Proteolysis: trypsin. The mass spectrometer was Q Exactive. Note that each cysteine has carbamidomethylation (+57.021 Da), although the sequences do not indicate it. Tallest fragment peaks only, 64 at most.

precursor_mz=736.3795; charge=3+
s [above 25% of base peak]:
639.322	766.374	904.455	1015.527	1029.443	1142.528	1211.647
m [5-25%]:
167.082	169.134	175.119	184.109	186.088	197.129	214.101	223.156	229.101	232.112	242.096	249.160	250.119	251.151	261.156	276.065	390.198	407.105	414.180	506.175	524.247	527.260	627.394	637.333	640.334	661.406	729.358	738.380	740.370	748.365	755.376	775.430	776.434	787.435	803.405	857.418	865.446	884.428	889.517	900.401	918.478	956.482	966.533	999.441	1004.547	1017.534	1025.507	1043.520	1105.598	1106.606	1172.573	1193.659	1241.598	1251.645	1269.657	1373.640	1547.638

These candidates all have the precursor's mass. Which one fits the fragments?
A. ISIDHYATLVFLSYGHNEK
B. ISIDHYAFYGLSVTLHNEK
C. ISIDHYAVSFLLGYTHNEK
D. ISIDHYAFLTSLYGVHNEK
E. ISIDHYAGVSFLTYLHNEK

The peptide is ISIDHYAGVSFLTYLHNEK (E).

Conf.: 0.99
Ion assignments:
mz,ion
390.198,y3
527.260,y4
640.334,y5
729.358,b6
803.405,y6
857.418,b8
904.455,y7
956.482,b9
1015.527,a10
1017.534,y8
1025.507,b10-H2O
1043.520,b10
1172.573,b11-H2O
1251.645,y10
Probable second peptide in the scan: HLGSELEVGQEIDCMVIECTPETHR (4+), giving y1 175.119, b2 251.151, b5 524.247, b6 637.333, y5 639.322, y6 740.370, b7 766.374, b8 865.446, y7 900.401, y8 1029.443, y9 1142.528, y10 1241.598